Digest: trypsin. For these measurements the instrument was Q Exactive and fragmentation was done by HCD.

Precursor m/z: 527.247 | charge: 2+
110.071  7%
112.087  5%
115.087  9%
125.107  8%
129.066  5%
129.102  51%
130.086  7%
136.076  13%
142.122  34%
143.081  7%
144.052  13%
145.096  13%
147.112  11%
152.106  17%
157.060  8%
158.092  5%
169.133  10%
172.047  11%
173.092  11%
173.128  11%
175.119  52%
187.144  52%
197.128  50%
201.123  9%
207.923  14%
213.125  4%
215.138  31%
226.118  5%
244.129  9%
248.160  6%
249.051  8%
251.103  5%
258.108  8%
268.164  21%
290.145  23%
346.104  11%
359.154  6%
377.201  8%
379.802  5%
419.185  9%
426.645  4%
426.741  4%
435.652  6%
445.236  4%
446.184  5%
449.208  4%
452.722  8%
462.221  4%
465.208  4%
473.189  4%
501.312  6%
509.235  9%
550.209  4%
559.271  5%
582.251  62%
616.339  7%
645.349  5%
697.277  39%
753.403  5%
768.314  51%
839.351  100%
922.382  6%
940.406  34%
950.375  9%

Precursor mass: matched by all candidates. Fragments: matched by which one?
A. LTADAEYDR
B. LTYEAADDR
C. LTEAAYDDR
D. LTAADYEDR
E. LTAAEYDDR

The peptide is LTAADYEDR (D). How many b and y ions match? 7 for A, 5 for B, 5 for C, 9 for D and 7 for E.

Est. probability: 0.99
Explained peaks: immonium R-NH3 at 112.087, AA-CO internal at 115.087, immonium Y at 136.076, AA internal at 143.081, TA-CO internal at 145.096, y1-NH3 at 158.092, TA internal at 173.092, y1 at 175.119, a2 at 187.144, b2-H2O at 197.128, b2 at 215.138, TAA-H2O internal at 226.118, TAA internal at 244.129, AAD internal at 258.108, b3-H2O at 268.164, y2 at 290.145, TAAD internal at 359.154, y3 at 419.185, y4 at 582.251, y5 at 697.277, y6 at 768.314, y7 at 839.351, y8-H2O at 922.382, y8 at 940.406